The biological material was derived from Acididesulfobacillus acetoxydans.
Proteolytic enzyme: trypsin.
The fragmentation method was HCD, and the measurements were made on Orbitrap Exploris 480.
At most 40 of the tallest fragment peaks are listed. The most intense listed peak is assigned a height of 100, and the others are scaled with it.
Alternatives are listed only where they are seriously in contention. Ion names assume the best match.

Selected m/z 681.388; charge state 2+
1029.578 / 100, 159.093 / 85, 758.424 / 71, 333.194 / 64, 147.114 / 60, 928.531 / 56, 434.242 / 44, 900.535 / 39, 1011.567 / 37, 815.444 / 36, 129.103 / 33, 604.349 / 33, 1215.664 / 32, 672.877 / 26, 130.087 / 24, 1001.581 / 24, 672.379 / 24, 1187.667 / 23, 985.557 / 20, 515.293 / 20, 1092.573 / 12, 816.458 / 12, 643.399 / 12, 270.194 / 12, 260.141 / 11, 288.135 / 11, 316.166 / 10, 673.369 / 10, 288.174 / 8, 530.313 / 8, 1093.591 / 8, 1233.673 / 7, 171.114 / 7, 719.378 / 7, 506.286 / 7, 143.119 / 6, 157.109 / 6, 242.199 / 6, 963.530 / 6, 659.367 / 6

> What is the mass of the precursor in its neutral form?
A neutral mass of 1360.761 Da follows from (m/z − 1.00728) × 2.

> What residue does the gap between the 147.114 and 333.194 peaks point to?
The residue mass of tryptophan (W) is 186.079, which matches the gap of 186.080.

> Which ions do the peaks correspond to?
| m/z | ion |
|---|---|
| 129.103 | y1-H2O+ |
| 130.087 | y1-NH3+ |
| 143.119 | GI-CO internal |
| 147.114 | y1+ |
| 159.093 | immonium W |
| 171.114 | GI internal |
| 242.199 | a2+ |
| 260.141 | TW-CO internal |
| 270.194 | b2+ |
| 288.135 | TW internal |
| 316.166 | y2-NH3+ |
| 333.194 | y2+ |
| 434.242 | y3+ |
| 506.286 | b9-H2O++ |
| 515.293 | b9++ |
| 530.313 | b4+ |
| 604.349 | y5+ |
| 643.399 | b5+ |
| 672.379 | precursor-H2O++ |
| 672.877 | precursor-NH3++ |
| 719.378 | y6+ |
| 758.424 | b6+ |
| 815.444 | b7+ |
| 900.535 | a8+ |
| 928.531 | b8+ |
| 1001.581 | a9+ |
| 1011.567 | b9-H2O+ |
| 1029.578 | b9+ |
| 1092.573 | y9+ |
| 1187.667 | a10+ |
| 1215.664 | b10+ |

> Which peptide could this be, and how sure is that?
RLPYLDGITWK (prob. 99%)

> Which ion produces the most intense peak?
m/z 1029.578 = b9+; the first 9 residues (RLPYLDGIT), charge 1+.

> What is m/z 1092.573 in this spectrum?
m/z 1092.573, ion y9+, the last 9 residues (PYLDGITWK), charge 1+.

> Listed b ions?
b2, b4, b5, b6, b7, b8, b9 and b10.